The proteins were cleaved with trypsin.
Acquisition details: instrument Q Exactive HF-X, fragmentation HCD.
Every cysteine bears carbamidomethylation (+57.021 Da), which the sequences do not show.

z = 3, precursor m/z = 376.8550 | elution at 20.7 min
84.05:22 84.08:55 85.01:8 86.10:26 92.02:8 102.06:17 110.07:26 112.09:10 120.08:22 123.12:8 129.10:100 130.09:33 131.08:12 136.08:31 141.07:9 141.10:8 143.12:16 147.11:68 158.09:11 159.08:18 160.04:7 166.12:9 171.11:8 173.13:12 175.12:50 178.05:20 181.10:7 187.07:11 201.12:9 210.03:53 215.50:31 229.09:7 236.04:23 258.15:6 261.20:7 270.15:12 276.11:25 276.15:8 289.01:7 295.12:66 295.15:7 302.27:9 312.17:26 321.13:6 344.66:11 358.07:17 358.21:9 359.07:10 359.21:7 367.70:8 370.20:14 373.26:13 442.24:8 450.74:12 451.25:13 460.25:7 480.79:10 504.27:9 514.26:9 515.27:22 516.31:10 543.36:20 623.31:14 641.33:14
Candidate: TGETVHVEEK
P(correct): 99%
Modified residues: none | Chemical formula: C47H77N13O19 | Calculated mass: 1127.5459 Da | Explained intensity: 36% | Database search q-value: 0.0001 | Precursor neutral mass: 1127.543 Da
Assigned peaks: 84.05 is E-H2O immonium, 84.08 is K-NH3 immonium, 102.06 is E immonium, 110.07 is H immonium, 129.10 is y1-H2O, 130.09 is y1-NH3, 131.08 is a2, 141.07 is b2-H2O, 147.11 is y1, 159.08 is b2, 258.15 is y2-H2O, 276.15 is y2, 504.27 is y4, 514.26 is y9++, 623.31 is y5-H2O, 641.33 is y5